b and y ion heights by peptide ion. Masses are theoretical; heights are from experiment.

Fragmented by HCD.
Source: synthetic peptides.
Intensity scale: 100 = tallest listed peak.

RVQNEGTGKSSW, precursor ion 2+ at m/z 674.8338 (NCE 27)
add_peak(205.097, 27.3) = y1
add_peak(256.177, 4.4) = b2
add_peak(292.129, 17.9) = y2
add_peak(379.161, 13.8) = y3
add_peak(384.235, 12.3) = b3
add_peak(485.757, 13.6) = b9^2
add_peak(498.278, 9.3) = b4
add_peak(507.256, 10.3) = y4
add_peak(529.273, 90.6) = b10^2
add_peak(564.278, 33.7) = y5
add_peak(572.789, 100.0) = b11^2
add_peak(627.321, 40.0) = b5
add_peak(665.325, 7.1) = y6
add_peak(684.342, 18.2) = b6
add_peak(722.347, 13.2) = y7
add_peak(785.390, 46.8) = b7
add_peak(842.411, 55.4) = b8
add_peak(851.389, 2.5) = y8
add_peak(965.432, 6.4) = y9
add_peak(970.506, 57.8) = b9
add_peak(1057.538, 14.4) = b10
add_peak(1144.571, 1.8) = b11

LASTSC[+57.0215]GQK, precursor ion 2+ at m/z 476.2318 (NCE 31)
add_peak(147.113, 12.2) = y1
add_peak(185.128, 19.5) = b2
add_peak(492.223, 12.8) = y4
add_peak(579.255, 17.3) = y5
add_peak(680.303, 19.0) = y6
add_peak(767.335, 100.0) = y7
add_peak(838.372, 19.5) = y8

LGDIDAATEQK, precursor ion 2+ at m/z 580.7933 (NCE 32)
add_peak(147.113, 5.0) = y1
add_peak(171.113, 21.7) = b2
add_peak(275.171, 19.5) = y2
add_peak(286.140, 100.0) = b3
add_peak(399.224, 3.0) = b4
add_peak(404.214, 9.6) = y3
add_peak(438.227, 0.7) = y8^2
add_peak(505.262, 25.7) = y4
add_peak(514.251, 4.3) = b5
add_peak(576.299, 29.6) = y5
add_peak(585.288, 1.6) = b6
add_peak(647.336, 44.3) = y6
add_peak(656.325, 0.9) = b7
add_peak(762.363, 99.6) = y7
add_peak(875.447, 24.7) = y8
add_peak(886.415, 0.5) = b9
add_peak(990.474, 26.0) = y9
add_peak(1047.495, 52.1) = y10

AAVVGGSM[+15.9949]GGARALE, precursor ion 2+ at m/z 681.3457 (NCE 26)
add_peak(143.081, 7.0) = b2
add_peak(148.060, 5.1) = y1
add_peak(242.150, 80.2) = b3
add_peak(261.145, 5.6) = y2
add_peak(332.182, 1.9) = y3
add_peak(341.218, 24.5) = b4
add_peak(398.240, 8.2) = b5
add_peak(410.703, 0.6) = y8^2
add_peak(454.219, 0.9) = y9^2
add_peak(455.261, 4.0) = b6
add_peak(482.729, 1.7) = y10^2
add_peak(488.283, 6.3) = y4
add_peak(511.240, 10.1) = y11^2
add_peak(515.759, 5.8) = b12^2
add_peak(542.293, 3.2) = b7
add_peak(551.277, 22.4) = b13^2
add_peak(559.320, 3.3) = y5
add_peak(560.774, 64.1) = y12^2
add_peak(607.819, 11.8) = b14^2
add_peak(610.309, 20.3) = y13^2
add_peak(616.341, 3.6) = y6
add_peak(645.827, 2.2) = y14^2
add_peak(673.363, 15.9) = y7
add_peak(689.329, 2.5) = b8
add_peak(746.350, 1.0) = b9
add_peak(803.372, 1.3) = b10
add_peak(820.398, 9.9) = y8
add_peak(874.409, 6.4) = b11
add_peak(907.430, 9.7) = y9
add_peak(964.452, 25.4) = y10
add_peak(1021.473, 100.0) = y11
add_peak(1030.510, 3.5) = b12
add_peak(1101.547, 5.4) = b13
add_peak(1120.542, 28.1) = y12
add_peak(1214.631, 0.9) = b14
add_peak(1219.610, 2.3) = y13